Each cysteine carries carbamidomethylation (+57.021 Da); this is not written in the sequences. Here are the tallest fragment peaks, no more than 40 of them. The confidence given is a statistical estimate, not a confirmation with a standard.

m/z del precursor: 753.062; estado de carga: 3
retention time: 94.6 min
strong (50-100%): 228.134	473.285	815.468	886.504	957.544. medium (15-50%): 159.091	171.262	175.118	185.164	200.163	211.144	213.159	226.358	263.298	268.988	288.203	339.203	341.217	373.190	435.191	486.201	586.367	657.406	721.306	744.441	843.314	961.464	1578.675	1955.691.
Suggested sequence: LVCPAAYGEPLQAAASALGAAVR as its M+1 isotope
ID confidence: fairly high, 85%
Share of listed intensity explained: 60%
Protein match: 40-kDa huntingtin-associated protein (F8A1, P23610)
Organism: Homo sapiens
Order not shown by the fragments: L1-V2, P4-Q12, G19-V22
Matched peaks:
- y1, 175.12
- a2, 185.16
- internal-PL, 211.14
- b2, 213.16
- internal-PLQ, 339.20
- b3, 373.19
- y5, 473.29
- y6, 586.37
- y7, 657.41
- y8, 744.44
- y9, 815.47
- y10, 886.50
- y11, 957.54

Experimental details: The specimen is from Homo sapiens. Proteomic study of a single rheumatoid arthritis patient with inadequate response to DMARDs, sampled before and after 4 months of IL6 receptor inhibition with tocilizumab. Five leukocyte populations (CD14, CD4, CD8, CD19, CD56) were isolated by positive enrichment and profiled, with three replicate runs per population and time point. The sample: clinical group: rheumatoid arthritis; material: CD8+ T cells; treatment: tocilizumab; time: 4 months; method: LC-MS/MS Q Exactive. Proteins were digested with trypsin. Method used for fragmentation: HCD.